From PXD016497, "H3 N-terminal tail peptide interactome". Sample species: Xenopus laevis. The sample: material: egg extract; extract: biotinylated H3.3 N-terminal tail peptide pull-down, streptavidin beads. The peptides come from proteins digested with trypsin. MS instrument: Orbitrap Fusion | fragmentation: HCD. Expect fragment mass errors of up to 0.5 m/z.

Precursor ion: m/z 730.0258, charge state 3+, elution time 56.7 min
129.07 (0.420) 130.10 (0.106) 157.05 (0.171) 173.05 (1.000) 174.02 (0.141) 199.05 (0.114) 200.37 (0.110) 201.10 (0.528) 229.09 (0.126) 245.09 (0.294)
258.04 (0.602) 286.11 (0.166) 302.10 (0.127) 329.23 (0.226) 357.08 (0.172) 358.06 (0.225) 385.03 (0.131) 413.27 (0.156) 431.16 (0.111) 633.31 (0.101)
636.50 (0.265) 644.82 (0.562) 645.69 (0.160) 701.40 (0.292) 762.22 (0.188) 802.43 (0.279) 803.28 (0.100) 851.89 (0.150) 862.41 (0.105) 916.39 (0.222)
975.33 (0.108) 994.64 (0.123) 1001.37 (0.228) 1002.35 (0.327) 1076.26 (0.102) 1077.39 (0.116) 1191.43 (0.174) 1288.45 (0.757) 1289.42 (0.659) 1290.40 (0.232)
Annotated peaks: 633.31 [y5]; 762.22 [y6]; 431.16 [y7 2+]; 975.33 [y8]; 1191.43 [y10]; 1288.45 [y11]; 644.82 [y11 2+]; 701.40 [y12 2+]; 802.43 [y14 2+]; 851.89 [y15 2+]; 916.39 [y16 2+]; 994.64 [y18 2+]; 201.10 [b2]; 258.04 [b3]; 357.08 [b4]; 129.07 [y1-H2O]; 173.05 [a2]; 1289.42 [y11 iso1]
Ranking:
  SLGVEVSDLPDTNVEEDNKK	confident
Molecular formula: C91H150N24O38; Monoisotopic mass: 2187.0543 Da; Error: +0.6 ppm; Backbone bonds with an ion: 12 of 19; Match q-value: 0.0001; Protein: Endoplasmic reticulum transmembrane protein (bcap31.L, Q6DFT8); Position in protein: 162-181; Stretches of unproven order: S1-L2, S7-D8, D11-T12, E16-K20